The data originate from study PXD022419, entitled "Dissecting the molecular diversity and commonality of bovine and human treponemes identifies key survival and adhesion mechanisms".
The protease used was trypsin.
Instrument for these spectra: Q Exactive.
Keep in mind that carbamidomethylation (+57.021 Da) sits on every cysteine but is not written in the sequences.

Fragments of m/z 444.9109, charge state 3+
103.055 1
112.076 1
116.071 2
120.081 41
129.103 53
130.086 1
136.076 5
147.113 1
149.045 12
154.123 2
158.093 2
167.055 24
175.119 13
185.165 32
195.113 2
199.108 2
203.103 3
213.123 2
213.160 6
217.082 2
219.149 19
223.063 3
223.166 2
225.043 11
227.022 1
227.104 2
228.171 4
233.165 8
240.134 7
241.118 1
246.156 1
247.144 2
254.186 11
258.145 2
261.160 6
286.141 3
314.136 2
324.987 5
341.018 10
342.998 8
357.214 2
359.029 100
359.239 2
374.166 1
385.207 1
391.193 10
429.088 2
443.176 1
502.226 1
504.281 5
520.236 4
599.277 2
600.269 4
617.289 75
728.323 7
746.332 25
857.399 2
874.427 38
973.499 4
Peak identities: y1 +R (175.119); y3 +SE (391.193); y4 +E (520.236); y5 +P (617.289); y6 +E (746.332); y7 +K (874.427); y8 +V (973.499); b2 +VL (213.160); y1-NH3 (158.093); y3-NH3 (374.166); y4-H2O (502.226); y5-H2O (599.277); y6-H2O (728.323); y7-NH3 (857.399); a2 (185.165); internal EP-CO (199.108); internal ES (217.082); internal FV-CO (219.149); internal EP (227.104); internal VK (228.171); internal LF-CO (233.165); internal KE-H2O (240.134); internal FV (247.144); internal KE (258.145); internal LF (261.160); internal PES (314.136); internal VKE (357.214); internal EPES (443.176); internal FVKE (504.281); F immonium (120.081)
Suggested sequence: VLFVKEPESER
Confidence: 99%
Next best: none found
Molecular formula: C60H97N15O19
Theoretical neutral mass: 1331.7085 Da
Share of listed intensity explained: 55%
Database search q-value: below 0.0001
Source protein: phenylalanine--tRNA ligase (pheS, A0A0B7GVG9)
Residues: 133-143
Measured neutral mass: 1331.711 Da
Order taken from the database: V1-L2, S9-E10